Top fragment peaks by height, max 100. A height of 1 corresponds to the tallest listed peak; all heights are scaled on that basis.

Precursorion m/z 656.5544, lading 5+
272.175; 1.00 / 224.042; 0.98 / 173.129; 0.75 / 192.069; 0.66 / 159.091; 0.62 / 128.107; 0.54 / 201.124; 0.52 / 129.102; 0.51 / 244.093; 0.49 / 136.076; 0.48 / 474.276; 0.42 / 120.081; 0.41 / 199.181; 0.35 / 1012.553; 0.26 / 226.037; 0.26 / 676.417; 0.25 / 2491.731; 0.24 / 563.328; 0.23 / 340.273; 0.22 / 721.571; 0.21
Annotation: 272.175 -> y2; 563.328 -> y4; 676.417 -> y5; 201.124 -> b2; 173.129 -> a2; 120.081 -> imm F; 136.076 -> imm Y
Putative IDs:
1) VTGSDQIEVNGLKVEREEPVYFLLYKPR (prob. 60%)
2) other (prob. 40%)

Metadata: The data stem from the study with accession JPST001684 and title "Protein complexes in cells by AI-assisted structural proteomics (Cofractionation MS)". organism=Bacillus subtilis subsp. subtilis str. 168. Sample conditions: strain: 168. Proteolysis: trypsin. Mass spectrometer used: Q Exactive.